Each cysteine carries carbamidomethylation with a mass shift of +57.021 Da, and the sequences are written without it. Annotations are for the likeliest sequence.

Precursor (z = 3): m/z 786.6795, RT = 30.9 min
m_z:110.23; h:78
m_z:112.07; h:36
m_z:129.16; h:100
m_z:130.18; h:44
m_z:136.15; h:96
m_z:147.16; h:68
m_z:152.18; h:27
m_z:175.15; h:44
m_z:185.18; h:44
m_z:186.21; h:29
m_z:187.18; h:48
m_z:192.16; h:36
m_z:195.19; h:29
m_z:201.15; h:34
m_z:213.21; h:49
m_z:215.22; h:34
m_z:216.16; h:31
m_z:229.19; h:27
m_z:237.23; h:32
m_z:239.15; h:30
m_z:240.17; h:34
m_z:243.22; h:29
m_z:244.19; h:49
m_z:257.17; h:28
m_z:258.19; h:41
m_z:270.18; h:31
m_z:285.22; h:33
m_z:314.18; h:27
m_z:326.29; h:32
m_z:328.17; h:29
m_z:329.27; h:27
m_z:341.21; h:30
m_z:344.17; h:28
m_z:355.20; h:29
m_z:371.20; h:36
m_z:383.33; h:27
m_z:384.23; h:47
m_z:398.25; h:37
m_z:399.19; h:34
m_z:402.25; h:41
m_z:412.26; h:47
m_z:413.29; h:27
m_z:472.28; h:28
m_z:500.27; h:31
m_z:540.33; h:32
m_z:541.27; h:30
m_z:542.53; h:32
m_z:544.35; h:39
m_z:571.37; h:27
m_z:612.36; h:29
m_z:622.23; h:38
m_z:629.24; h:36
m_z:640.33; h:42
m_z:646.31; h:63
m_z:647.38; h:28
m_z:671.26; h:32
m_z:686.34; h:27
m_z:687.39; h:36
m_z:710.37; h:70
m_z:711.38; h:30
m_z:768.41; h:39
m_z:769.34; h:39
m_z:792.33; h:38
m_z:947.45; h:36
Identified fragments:
147.16,y1 +K
244.19,y2 +P
229.19,y4(2+) +NV
571.37,y5 +N
792.33,b6
129.16,y1-H2O
ID: WSCRMAICGSCGMMVNNVPK (toss-up, 40%); YTHFDAGTHGFNAQTPM[+15.9949]W[+3.9949]EK (long shot, 15%)

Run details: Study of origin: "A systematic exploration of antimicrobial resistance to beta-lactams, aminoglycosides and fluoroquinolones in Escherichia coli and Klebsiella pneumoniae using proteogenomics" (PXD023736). The sample was prepared from Escherichia coli. Sample details: material: cell pellet; medium: Mueller-Hinton II broth; time: overnight culture. The peptides result from digestion with trypsin. Mass spectrometer: Orbitrap Fusion Lumos. Fragmentation method: HCD. Fragment m/z values are accurate only to about 0.5.